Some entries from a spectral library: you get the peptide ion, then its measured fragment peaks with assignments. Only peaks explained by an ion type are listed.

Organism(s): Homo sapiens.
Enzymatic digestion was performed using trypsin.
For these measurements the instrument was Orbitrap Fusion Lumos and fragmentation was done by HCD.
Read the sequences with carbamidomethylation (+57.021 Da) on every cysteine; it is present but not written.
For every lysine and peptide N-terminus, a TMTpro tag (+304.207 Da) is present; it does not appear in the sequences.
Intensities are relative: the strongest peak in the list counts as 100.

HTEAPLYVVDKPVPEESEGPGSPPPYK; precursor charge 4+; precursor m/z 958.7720
```text
195.113:5 (internal PP)
242.113:4 (internal PGS)
305.215:8 (cleaved tag)
356.145:7 (internal PEE)
356.222:28 (y3^2)
372.204:6 (b4^2)
404.748:81 (y4^2)
420.731:8 (b5^2)
442.274:10 (b1)
451.320:16 (y1)
453.275:100 (y5^2)
477.273:17 (b6^2)
543.322:5 (b2)
558.805:15 (b7^2)
572.220:4 (internal PEESE)
573.828:4 (y8^2)
608.339:6 (b8^2)
614.384:11 (y2)
629.242:4 (internal PEESEG)
629.431:6 (internal KPV)
647.406:4 (internal VDK)
672.365:13 (b3)
711.437:55 (y3)
743.402:31 (b4)
744.459:5 (internal VDKP)
808.490:65 (y4)
905.542:74 (y5)
931.538:47 (b11^2)
953.538:8 (b6)
980.065:4 (b12^2)
1029.599:43 (b13^2)
1116.601:10 (b7)
1142.646:4 (b15^2)
1146.648:4 (y8)
1207.167:4 (b16^2)
1215.670:10 (b8)
1314.737:8 (b9)
1315.204:7 (b18^2)
1343.715:7 (b19^2)
1429.765:21 (b10)
1455.262:5 (b22-18^2)
1862.067:4 (b11)
```
P(correct): 99%

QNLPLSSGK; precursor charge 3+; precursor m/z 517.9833
```text
147.077:2 (internal SS-28)
175.071:2 (internal SS)
183.149:19 (internal LP-28)
201.123:1 (internal LS)
211.144:9 (internal LP)
280.166:6 (internal PLS-18)
298.176:7 (internal PLS)
298.190:1 (y3^2)
305.215:5 (cleaved tag)
332.701:1 (y4-18^2)
433.274:20 (b1)
437.770:2 (y6-18^2)
446.775:4 (y6^2)
451.321:9 (y1)
508.342:31 (y2)
547.316:100 (b2)
577.364:2 (y3-18)
595.374:23 (y3)
632.406:17 (a3)
643.374:1 (b3-17)
660.400:63 (b3)
664.395:4 (y4-18)
682.406:44 (y4)
777.479:1 (y5-18)
795.490:9 (y5)
842.542:1 (a5)
870.537:3 (b5)
874.532:2 (y6-18)
892.542:14 (y6)
```
P(correct): 99%

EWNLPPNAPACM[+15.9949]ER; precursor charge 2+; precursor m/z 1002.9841
```text
175.119:5 (y1)
305.214:6 (cleaved tag)
406.263:6 (a1)
434.257:29 (b1)
547.228:3 (y4-64)
547.757:3 (y10-64^2)
579.755:4 (y10^2)
592.342:3 (a2)
620.337:11 (b2)
706.385:7 (a3)
715.319:10 (y6-64)
734.380:58 (b3)
779.316:5 (y6)
786.357:4 (y13^2)
819.469:20 (a4)
847.464:74 (b4)
944.517:6 (b5)
970.984:79 (parent-64^2)
994.472:4 (parent-17^2)
997.451:13 (y9-64)
1061.451:5 (y9)
1094.504:100 (y10-64)
1141.473:5 (y10-17)
1155.620:3 (b7)
1158.502:45 (y10)
1207.587:12 (y11-64)
1226.649:5 (b8)
1271.584:3 (y11)
1321.632:12 (y12-64)
1507.710:22 (y13-64)
1571.708:5 (y13)
```
P(correct): 99%

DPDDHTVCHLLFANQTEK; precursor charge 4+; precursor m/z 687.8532
```text
110.071:31 (immonium H)
120.081:15 (immonium F)
243.109:9 (internal NQ)
281.680:10 (y2-18^2)
305.214:10 (cleaved tag)
396.233:11 (y4-18^2)
420.242:86 (b1)
442.707:13 (b5^2)
451.320:94 (y1)
461.209:46 (b9^3)
484.226:10 (b6-18^2)
493.232:23 (b6^2)
498.904:35 (b10^3)
499.238:35 (b10^3+i)
533.760:8 (b7-18^2)
536.599:29 (b11^3)
542.766:8 (b7^2)
562.353:20 (y2-18)
580.363:99 (y2)
585.622:9 (b12^3)
622.781:44 (b8^2)
632.320:28 (b3)
681.411:85 (y3)
682.305:12 (b9-18^2)
691.310:100 (b9^2)
747.349:38 (b4)
747.852:54 (b10^2)
748.353:56 (b10^2+i)
792.443:14 (y4-17)
804.394:37 (b11^2)
804.896:40 (b11^2+i)
809.470:10 (y4)
877.929:17 (b12^2)
884.407:7 (b5)
906.487:6 (y5-17)
913.447:9 (b13^2)
913.949:13 (b13^2+i)
923.513:11 (y5)
977.523:8 (y6-17)
994.548:7 (y6)
1084.524:10 (b7)
1244.553:9 (b8)
```
P(correct): 99%

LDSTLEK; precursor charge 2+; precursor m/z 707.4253
```text
305.214:61 (cleaved tag)
390.303:30 (a1)
418.299:64 (b1)
451.320:100 (y1)
533.326:95 (b2)
580.363:51 (y2)
592.362:6 (a3)
620.358:31 (b3)
693.447:35 (y3)
698.420:27 (parent-18^2)
703.395:8 (b4-18)
721.405:48 (b4)
794.494:20 (y4)
806.495:8 (a5)
816.479:15 (b5-18)
834.489:39 (b5)
881.526:88 (y5)
935.535:9 (a6)
963.532:80 (b6)
996.553:51 (y6)
```
P(correct): 99%